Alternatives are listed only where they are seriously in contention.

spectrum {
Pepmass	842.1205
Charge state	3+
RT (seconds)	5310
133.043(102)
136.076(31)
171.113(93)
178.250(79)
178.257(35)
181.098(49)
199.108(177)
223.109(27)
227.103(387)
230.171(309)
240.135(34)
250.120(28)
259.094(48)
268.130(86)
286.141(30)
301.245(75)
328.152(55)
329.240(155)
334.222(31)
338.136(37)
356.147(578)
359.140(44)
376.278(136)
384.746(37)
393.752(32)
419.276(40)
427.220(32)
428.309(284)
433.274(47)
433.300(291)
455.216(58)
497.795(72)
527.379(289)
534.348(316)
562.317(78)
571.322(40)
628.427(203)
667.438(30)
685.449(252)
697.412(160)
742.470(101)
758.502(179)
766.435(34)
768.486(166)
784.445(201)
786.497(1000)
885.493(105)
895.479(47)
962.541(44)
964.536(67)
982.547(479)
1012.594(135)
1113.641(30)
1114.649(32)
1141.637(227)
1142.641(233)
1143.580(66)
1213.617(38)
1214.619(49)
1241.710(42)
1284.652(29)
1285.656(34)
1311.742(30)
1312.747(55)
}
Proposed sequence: [+229.1629]-VVVTGTPEEVAAC[+57.0215]PTSYTGK[+229.1629]
Confidence: confident, 99%
Alternatives: none in contention
Formula: C105[13C]8H184N24[15N]2O36S
Theoretical neutral mass: 2523.3296 Da
Error: +4.0 ppm
Share of listed intensity explained: 88%
Bonds covered: 17 of 19
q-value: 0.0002
Protein: UvrABC system protein A (uvrA, B8FYX7)
Location: 914-933
Observed mass: 2523.340 Da
Peaks accounted for: y1 (376.28), y2 (433.30), y3 (534.35), y4 (697.41), y5 (784.45), y6 (885.49), y7 (982.55), y9 (1213.62), y10 (1284.65), b1 (329.24), b2 (428.31), b3 (527.38), b4 (628.43), b5 (685.45), b6 (786.50), b8 (1012.59), b9 (1141.64), b11 (1311.74), y5-H2O (766.44), y7-H2O (964.54), b5-H2O (667.44), b6-H2O (768.49), a1 (301.25), a6 (758.50), a9 (1113.64), VA internal (171.11), TP-H2O internal (181.10), TP internal (199.11), PE internal (227.10), EE internal (259.09), PTS-H2O internal (268.13), PTS internal (286.14), TPE internal (328.15), PEE-H2O internal (338.14), PEE internal (356.15), C[+57.0215]PT internal (359.14), PEEV internal (455.22), immonium C(cam) (133.04), immonium Y (136.08), intact tag (230.17), a9 M+1 (1114.65), b9 M+1 (1142.64), y9 M+1 (1214.62), y10 M+1 (1285.66)

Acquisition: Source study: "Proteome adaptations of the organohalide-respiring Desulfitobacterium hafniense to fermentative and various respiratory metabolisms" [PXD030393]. In terms of species, the sample is from Desulfitobacterium hafniense DCB-2. Experimental condition: strain: DCB-2; material: cells; extract: OFF-Gel peptide fraction; fraction: 02. Cleavage enzyme: trypsin. Tandem mass spectra were obtained on Orbitrap Fusion Lumos by means of HCD fragmentation.